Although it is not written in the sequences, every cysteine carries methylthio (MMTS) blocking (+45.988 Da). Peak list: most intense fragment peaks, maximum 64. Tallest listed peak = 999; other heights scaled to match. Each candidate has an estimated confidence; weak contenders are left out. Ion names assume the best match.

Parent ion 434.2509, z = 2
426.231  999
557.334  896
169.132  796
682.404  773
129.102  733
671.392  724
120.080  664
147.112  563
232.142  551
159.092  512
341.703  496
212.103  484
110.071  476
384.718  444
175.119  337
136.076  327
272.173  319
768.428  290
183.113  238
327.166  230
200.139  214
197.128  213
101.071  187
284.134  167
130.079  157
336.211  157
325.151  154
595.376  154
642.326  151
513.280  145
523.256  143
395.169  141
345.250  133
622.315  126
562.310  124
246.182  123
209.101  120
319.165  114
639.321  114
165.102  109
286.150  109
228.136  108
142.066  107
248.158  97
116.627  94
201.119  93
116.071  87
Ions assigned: {"y1 +K": 147.112, "y2 +V": 246.182, "y3 +V": 345.250, "y5 +PD": 557.334, "y7 +PN": 768.428, "y7++": 384.718, "b2 +VP": 197.128, "b5 +NPD": 523.256, "b6 +V": 622.315, "y1-H2O": 129.102, "a2": 169.132}
Best match: VPNPDVVK, probability 99%
Precursor error: +1.2 ppm; Matched intensity: 31%; Bonds covered: 6 of 7; Order taken from the database: P4-D5

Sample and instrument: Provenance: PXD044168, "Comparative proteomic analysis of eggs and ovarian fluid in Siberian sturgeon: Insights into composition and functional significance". Origin (species): Acipenser baerii. Digestion was done with trypsin. Spectra were acquired on Orbitrap Exploris 480.